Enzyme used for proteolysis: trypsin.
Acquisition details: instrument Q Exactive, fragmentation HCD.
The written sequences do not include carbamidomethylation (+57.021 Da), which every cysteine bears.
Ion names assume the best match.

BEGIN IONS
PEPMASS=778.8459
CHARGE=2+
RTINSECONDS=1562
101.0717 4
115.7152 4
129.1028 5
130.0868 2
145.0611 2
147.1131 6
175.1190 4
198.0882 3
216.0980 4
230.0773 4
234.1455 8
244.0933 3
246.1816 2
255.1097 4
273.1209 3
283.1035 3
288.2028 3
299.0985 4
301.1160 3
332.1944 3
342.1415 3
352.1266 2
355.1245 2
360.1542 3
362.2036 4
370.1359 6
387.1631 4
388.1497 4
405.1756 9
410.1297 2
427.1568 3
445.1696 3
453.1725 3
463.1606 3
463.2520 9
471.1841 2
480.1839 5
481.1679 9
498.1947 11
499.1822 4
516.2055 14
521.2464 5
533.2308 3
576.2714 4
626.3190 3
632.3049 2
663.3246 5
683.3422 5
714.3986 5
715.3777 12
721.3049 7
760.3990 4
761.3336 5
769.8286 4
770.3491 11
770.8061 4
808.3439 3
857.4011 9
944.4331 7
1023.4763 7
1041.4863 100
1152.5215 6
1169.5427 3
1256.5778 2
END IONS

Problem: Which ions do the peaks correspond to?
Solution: y1 +K = 147.1131 | y2 +S = 234.1455 | y3 +Q = 362.2036 | y4 +T = 463.2520 | y5 +Y = 626.3190 | y6 +G = 683.3422 | y8 +SS = 857.4011 | y9 +S = 944.4331 | y10 +P = 1041.4863 | y10^2 = 521.2464 | y11 +Q = 1169.5427 | y12 +S = 1256.5778 | b3 +AN(+0.98)G = 244.0933 | b4 +G = 301.1160 | b5 +S = 388.1497 | b6 +Q = 516.2055 | y1-H2O = 129.1028 | y1-NH3 = 130.0868 | y10-H2O = 1023.4763 | y11-NH3 = 1152.5215 | y11-H2O^2 = 576.2714 | b4-H2O = 283.1035 | b5-H2O = 370.1359 | b6-H2O = 498.1947 | b6-NH3 = 499.1822 | a3 = 216.0980 | a4 = 273.1209 | a5 = 360.1542 | int. GS = 145.0611 | int. N(+0.98)GG = 230.0773 | Q immonium = 101.0717

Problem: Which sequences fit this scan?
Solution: AN(+0.98)GGSQPSSSGYTQSK [0.98]

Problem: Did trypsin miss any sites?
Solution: None were missed.

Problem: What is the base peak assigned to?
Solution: Identity of m/z 1041.4863: y10 - the last 10 residues (PSSSGYTQSK), charge 1+.

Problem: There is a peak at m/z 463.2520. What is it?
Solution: m/z 463.2520 = y4; the last 4 residues (TQSK), charge 1+.